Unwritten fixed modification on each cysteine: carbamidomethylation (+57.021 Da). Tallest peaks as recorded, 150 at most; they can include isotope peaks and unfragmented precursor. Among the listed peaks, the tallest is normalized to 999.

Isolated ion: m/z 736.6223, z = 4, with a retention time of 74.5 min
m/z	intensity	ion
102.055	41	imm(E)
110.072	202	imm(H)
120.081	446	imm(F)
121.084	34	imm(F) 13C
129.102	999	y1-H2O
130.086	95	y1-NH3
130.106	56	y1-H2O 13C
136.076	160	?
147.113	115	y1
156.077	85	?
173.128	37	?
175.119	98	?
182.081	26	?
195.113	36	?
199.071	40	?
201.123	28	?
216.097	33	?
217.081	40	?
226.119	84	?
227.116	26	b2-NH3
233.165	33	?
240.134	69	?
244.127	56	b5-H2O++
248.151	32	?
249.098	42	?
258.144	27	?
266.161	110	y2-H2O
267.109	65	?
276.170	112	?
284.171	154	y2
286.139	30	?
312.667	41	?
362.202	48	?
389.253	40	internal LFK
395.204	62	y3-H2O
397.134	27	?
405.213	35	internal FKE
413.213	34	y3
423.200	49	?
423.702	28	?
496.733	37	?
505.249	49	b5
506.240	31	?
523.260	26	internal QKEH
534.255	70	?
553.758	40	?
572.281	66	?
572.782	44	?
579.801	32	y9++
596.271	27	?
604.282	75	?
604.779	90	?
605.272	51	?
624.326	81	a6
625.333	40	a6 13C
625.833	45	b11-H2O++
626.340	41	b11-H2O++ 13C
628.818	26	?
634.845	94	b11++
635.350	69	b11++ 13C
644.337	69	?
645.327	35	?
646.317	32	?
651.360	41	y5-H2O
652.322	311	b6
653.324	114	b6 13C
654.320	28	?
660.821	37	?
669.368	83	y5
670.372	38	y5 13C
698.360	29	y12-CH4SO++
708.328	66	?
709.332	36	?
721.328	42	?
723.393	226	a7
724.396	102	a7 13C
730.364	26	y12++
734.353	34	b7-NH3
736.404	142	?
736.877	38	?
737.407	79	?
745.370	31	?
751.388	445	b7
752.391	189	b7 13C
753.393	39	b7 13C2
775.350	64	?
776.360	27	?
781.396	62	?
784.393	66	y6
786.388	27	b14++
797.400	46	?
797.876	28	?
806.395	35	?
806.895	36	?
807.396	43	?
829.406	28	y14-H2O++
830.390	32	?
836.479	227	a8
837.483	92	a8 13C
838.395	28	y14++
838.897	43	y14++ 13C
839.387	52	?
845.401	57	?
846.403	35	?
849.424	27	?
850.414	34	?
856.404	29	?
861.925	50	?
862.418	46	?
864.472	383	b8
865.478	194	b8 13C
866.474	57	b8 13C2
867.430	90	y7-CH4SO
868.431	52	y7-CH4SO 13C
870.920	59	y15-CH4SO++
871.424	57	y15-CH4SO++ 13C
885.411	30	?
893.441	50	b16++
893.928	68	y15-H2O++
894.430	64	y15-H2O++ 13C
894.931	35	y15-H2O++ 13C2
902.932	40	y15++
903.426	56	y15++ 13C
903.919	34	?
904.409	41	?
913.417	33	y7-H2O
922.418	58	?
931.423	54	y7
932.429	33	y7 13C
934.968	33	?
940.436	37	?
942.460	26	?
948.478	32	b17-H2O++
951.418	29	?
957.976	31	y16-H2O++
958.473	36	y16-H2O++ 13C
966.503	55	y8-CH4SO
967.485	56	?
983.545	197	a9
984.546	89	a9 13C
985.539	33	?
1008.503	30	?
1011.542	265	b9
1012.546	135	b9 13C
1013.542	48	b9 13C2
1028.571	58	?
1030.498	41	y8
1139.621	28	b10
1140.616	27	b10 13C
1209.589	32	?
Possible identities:
1) SRGFGFVLFKESESVDKVM[Oxidation]DQKEHK, probability 0.99
Chemical formula: C130H203N35O41S
Monoisotopic mass: 2942.4596 Da
Protein match: Heterogeneous nuclear ribonucleoprotein D0 (HNRNPD, Q14103)
Location: 137-161
Order not fixed by the main ion series: S1-G5, S12-E13, V15-D16, Q21-K22

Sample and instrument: The sample was obtained from Homo sapiens. Recorded for this sample: material: fibroblast cells; treatment: interleukin 1-beta; extract: nuclear protein fraction; method: data-dependent LC-MS/MS, Q Exactive, label-free. The protein sample was treated with trypsin for digestion. Peptides were fragmented with HCD.